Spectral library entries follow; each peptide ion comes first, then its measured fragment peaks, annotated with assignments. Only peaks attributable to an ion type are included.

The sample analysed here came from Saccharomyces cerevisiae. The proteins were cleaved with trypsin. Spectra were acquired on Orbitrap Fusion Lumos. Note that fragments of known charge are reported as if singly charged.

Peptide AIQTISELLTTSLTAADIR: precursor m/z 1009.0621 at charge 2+
212.1033: 9 <int(QT-H2O)>
230.1143: 10 <int(QT)>
288.2034: 43 <y2>
313.1870: 12 <b3>
396.2239: 29 <b4-H2O>
414.2340: 15 <b4>
509.3079: 15 <b5-H2O>
646.3523: 15 <y6>
846.4648: 18 <y8>
947.5182: 26 <y9>
1048.5642: 49 <y10>
1161.6475: 45 <y11>
1274.7366: 27 <y12>
1403.7749: 22 <y13>
1490.8094: 100 <y14>
1603.8931: 20 <y15>
Confidence: 99%